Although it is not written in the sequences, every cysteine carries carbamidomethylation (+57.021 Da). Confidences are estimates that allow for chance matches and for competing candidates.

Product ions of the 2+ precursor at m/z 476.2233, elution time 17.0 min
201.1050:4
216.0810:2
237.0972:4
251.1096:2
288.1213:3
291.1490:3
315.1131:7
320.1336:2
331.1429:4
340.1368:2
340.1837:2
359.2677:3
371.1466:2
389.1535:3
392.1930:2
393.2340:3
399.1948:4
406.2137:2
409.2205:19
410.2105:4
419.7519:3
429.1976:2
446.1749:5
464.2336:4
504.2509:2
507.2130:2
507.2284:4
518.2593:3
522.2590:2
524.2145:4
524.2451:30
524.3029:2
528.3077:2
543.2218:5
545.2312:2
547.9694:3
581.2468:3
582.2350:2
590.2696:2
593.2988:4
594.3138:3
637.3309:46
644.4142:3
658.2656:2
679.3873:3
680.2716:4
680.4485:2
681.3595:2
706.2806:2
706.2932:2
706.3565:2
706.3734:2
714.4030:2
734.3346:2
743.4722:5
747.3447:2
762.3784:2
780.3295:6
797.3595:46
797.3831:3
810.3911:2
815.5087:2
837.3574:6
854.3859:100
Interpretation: PGCIDYAR, 99%
Mods: only the fixed ones; Chemical formula: C40H62N12O13S; Monoisotopic mass: 950.4280 Da; Precursor mass error: +4.2 ppm; Cleavages seen: 6 of 7; Neutral mass: 950.432 Da; Residues whose order the peaks leave open: A7-R8
Peak assignments:
854.3859,y7
637.3309,y5
797.3595,y6
524.2451,y4
409.2205,y3
315.1131,b3
780.3295,y6-NH3
837.3574,y7-NH3
543.2218,b5
331.1429,internal GCI
507.2130,y4-NH3
706.2806,b6
392.1930,y3-NH3

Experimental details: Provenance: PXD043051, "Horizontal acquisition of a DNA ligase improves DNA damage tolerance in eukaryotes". Sample species: Adineta vaga. The sample: material: whole animal soluble protein extract. Proteins were cut into peptides with trypsin. Instrument: timsTOF Pro.